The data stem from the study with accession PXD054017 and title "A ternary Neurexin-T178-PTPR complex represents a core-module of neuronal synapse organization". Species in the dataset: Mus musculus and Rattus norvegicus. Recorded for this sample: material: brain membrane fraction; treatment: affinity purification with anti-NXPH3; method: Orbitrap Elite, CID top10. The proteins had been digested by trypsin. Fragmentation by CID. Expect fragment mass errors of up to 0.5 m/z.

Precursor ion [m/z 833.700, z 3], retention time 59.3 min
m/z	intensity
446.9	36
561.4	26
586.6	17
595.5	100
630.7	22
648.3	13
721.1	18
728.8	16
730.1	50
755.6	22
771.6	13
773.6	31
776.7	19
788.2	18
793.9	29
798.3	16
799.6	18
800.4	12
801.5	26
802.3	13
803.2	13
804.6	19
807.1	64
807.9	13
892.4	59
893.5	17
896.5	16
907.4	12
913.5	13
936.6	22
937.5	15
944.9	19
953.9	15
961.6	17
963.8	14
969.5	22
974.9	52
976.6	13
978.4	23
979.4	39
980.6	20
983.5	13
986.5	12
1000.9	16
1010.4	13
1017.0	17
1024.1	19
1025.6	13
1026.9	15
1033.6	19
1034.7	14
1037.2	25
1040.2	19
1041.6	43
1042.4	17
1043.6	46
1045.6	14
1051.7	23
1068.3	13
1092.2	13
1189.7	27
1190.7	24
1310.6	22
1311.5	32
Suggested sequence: YAYFNGC(triox)SSPTAPLSPM(ox)SPPGYK
Conf.: 0.75
Not ruled out: none of these (0.25)
Interpreted peaks:
446.9	36	y8²⁺
561.4	26	y5
586.6	17	?
595.5	100	y11²⁺
630.7	22	?
648.3	13	y6
721.1	18	?
728.8	16	?
730.1	50	y14²⁺
755.6	22	?
771.6	13	?
773.6	31	y15²⁺
776.7	19	?
788.2	18	?
793.9	29	?
798.3	16	?
799.6	18	?
800.4	12	?
801.5	26	?
802.3	13	?
803.2	13	?
804.6	19	b15²⁺
807.1	64	?
807.9	13	?
892.4	59	y8 or y17²⁺
893.5	17	?
896.5	16	?
907.4	12	?
913.5	13	?
936.6	22	?
937.5	15	?
944.9	19	?
953.9	15	?
961.6	17	?
963.8	14	?
969.5	22	?
974.9	52	?
976.6	13	?
978.4	23	?
979.4	39	y9
980.6	20	y9 isotope
983.5	13	?
986.5	12	?
1000.9	16	?
1010.4	13	?
1017.0	17	?
1024.1	19	?
1025.6	13	?
1026.9	15	?
1033.6	19	?
1034.7	14	?
1037.2	25	?
1040.2	19	?
1041.6	43	b9
1042.4	17	b9 isotope
1043.6	46	?
1045.6	14	?
1051.7	23	y20²⁺
1068.3	13	?
1092.2	13	?
1189.7	27	y11
1190.7	24	y11 isotope
1310.6	22	b12
1311.5	32	?